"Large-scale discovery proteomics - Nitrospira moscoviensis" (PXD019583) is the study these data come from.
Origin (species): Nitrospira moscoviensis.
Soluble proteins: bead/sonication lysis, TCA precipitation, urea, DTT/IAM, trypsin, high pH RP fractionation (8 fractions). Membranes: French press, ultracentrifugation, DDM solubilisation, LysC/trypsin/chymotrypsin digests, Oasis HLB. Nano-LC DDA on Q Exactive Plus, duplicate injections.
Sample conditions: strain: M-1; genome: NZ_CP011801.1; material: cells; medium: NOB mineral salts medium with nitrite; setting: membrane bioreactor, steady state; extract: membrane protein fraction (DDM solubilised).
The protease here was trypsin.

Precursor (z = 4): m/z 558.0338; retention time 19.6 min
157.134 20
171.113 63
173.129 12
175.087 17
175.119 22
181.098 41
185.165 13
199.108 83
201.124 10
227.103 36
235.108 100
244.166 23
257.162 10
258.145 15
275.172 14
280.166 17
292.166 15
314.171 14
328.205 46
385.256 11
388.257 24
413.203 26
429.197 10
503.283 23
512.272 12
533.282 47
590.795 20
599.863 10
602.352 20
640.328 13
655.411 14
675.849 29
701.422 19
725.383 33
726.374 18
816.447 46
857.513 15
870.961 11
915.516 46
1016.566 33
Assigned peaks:
175.119 → y1
385.256 → y3
328.205 → y5 2+
533.282 → y9 2+
590.795 → y10 2+
640.328 → y11 2+
675.849 → y12 2+
725.383 → y13 2+
870.961 → y15 2+
235.108 → a2
Peptide call: DFPEYKVAVDGHTDNRPIR (0.99)
Modifications: none
Chemical formula: C98H149N29O31
Calculated mass: 2228.0974 Da
Mass error: +3.9 ppm
Explained intensity: 32%
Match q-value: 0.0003
Neutral mass: 2228.106 Da
Order taken from the database: D1-E4, Y5-K6, G11-D14, N15-R16, P17-I18